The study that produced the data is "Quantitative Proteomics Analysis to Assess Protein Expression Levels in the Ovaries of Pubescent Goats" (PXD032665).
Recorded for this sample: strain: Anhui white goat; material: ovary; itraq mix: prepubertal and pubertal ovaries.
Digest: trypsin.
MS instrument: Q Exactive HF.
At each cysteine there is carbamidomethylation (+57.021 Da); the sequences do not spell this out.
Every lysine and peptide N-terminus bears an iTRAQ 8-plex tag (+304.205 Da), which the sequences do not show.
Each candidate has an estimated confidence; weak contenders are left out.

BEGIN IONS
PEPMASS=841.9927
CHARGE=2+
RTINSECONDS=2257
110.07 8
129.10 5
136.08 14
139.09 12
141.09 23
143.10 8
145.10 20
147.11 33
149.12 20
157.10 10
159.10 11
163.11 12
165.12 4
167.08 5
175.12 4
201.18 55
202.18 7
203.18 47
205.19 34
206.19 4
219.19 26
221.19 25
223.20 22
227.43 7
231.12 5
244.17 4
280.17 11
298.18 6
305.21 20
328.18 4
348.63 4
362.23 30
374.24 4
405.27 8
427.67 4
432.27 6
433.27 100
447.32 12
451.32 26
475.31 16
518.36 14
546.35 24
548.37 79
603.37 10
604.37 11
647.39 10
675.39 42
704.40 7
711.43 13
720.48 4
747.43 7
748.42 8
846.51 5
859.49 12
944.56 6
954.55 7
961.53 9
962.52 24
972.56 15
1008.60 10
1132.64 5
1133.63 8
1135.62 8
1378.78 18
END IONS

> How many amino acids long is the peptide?
9 residues.

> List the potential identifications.
QIEPSLYPK
Estimated confidence: near certain
Other contenders: none found

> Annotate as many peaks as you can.
m/z 136.08: immonium Y
m/z 280.17: int(PSL-H2O)
m/z 298.18: int(PSL)
m/z 405.27: a1
m/z 433.27: b1
m/z 451.32: y1
m/z 518.36: a2
m/z 546.35: b2
m/z 548.37: y2
m/z 647.39: a3
m/z 675.39: b3
m/z 711.43: y3
m/z 859.49: b5
m/z 944.56: a6
m/z 954.55: b6-H2O
m/z 972.56: b6
m/z 1008.60: y6
m/z 1135.62: b7

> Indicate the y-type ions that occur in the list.
y1, y2, y3 and y6.

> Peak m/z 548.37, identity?
The peak at m/z 548.37 belongs to y2, i.e. the last 2 residues (PK), charge 1+.

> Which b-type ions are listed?
b1, b2, b3, b5, b6 and b7.